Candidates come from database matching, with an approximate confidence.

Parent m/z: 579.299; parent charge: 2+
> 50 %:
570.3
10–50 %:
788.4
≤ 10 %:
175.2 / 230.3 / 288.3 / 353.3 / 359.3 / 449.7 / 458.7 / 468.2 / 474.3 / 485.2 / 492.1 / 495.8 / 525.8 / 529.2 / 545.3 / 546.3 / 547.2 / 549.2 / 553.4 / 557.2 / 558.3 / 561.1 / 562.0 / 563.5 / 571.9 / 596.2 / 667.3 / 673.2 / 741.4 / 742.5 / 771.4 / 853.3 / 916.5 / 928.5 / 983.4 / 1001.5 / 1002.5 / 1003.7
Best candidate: QIQDQADALR
Estimated probability: 0.99
Alternatives: nothing close
Modified residues: none; Elemental formula: C47H80N16O18; Calculated mass: 1156.5836 Da; Share of listed intensity explained: 69%; Cleavages seen: 8 of 9; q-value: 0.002; Residues whose order the peaks leave open: Q1-I2
Peak identities:
  175.2 y(1)
  288.3 y(2)
  353.3 b(3)-17
  359.3 y(3)
  458.7 y(8)^2+
  468.2 b(4)-17
  474.3 y(4)
  485.2 b(4)
  545.3 y(5)
  546.3 y(5) 13C
  570.3 precursor-18^2+
  667.3 b(6)-17
  788.4 y(7)
  853.3 b(8)-17
  916.5 y(8)
  983.4 b(9)

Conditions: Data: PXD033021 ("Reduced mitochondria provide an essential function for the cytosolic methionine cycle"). Material from Paratrimastix pyriformis was analysed. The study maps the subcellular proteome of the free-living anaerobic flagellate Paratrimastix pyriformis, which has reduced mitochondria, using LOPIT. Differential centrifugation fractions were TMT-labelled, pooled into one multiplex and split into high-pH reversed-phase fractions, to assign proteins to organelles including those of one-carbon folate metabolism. Experimental condition: material: cells; tmt channels: differential centrifugation subcellular fractions (LOPIT). The enzyme used for digestion was trypsin. Spectra were recorded on Orbitrap Fusion using CID fragmentation. MS2 resolution: low (0.5 m/z tolerance).